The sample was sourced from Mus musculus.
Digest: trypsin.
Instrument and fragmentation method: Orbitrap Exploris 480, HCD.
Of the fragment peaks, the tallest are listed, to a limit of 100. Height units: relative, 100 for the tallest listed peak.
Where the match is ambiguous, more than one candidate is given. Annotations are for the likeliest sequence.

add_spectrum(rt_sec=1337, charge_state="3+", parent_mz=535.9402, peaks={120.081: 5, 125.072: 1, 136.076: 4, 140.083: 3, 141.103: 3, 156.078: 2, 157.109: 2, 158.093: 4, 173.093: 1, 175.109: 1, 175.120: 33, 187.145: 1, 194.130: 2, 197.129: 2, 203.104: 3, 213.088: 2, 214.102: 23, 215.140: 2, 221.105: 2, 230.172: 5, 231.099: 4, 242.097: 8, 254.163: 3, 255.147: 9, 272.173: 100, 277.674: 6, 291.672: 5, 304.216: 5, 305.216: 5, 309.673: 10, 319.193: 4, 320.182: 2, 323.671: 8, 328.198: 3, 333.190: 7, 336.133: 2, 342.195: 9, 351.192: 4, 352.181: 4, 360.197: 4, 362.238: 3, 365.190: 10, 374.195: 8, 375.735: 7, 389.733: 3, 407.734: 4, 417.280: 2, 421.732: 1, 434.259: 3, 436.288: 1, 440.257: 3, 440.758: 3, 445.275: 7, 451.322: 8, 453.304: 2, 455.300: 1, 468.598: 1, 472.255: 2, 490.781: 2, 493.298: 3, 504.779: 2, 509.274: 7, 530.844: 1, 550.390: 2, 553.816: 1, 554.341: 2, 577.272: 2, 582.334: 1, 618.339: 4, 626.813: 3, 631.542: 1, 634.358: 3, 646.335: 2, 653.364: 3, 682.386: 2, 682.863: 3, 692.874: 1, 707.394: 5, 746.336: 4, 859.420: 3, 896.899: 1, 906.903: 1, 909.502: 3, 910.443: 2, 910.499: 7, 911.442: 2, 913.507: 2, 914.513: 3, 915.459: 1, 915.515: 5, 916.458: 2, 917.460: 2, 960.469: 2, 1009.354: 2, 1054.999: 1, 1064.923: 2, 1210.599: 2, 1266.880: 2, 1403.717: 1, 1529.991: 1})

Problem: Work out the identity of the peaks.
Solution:
ion	m/z
y1	175.120
y2	272.173
y6	746.336
y7	859.420
y8	960.469
b1	362.238
b2	509.274
b3	646.335
b3 2+	323.671
b4 2+	374.195
y1-H2O	157.109
y1-NH3	158.093
y2-H2O	254.163
y2-NH3	255.147
b2-CH4SO	445.275
b3-CH4SO	582.334
b4-H2O 2+	365.190
b5-H2O 2+	421.732
b6-H2O 2+	472.255
a3	618.339
int(TL-CO)	187.145
int(TL-H2O)	197.129
int(TE-CO)	203.104
int(DP)	213.088
int(TL)	215.140
int(TE)	231.099
cleaved tag	305.216

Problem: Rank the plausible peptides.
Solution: [TMTpro]-GM[Oxidation]HTLTEEDPR, probability 0.90

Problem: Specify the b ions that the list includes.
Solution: b1, b2, b3 and b4.

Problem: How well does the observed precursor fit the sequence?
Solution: The error is +12.4 ppm, given a calculated m/z of 535.9336.

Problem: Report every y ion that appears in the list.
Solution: y1, y2, y6, y7 and y8.